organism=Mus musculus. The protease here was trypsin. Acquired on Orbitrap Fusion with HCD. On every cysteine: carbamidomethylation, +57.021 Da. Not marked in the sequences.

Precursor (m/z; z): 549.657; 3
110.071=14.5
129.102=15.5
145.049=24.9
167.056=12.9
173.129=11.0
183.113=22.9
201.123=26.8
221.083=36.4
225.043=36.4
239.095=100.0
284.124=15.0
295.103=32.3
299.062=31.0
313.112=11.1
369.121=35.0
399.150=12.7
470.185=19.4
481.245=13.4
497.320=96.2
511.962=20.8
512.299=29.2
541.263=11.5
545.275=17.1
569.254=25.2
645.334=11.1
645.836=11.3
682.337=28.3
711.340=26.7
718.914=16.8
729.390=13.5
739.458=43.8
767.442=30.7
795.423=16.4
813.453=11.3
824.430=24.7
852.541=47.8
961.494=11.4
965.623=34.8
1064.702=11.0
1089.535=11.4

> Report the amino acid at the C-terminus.
K (lysine).

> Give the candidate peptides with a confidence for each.
IPGEDAVLLK[+114.0429]PRPK
Assignment confidence: firm

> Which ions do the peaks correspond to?
| m/z | ion |
|---|---|
| 129.102 | y1-H2O |
| 284.124 | internal PGE |
| 399.150 | internal PGED |
| 470.185 | internal PGEDA |
| 497.320 | y4 |
| 511.962 | y13+++ |
| 512.299 | y13+++ isotope |
| 569.254 | internal PGEDAV |
| 682.337 | b7 |
| 718.914 | y12++ |
| 739.458 | y5 |
| 767.442 | y13++ |
| 795.423 | b8 |
| 852.541 | y6 |
| 965.623 | y7 |
| 1064.702 | y8 |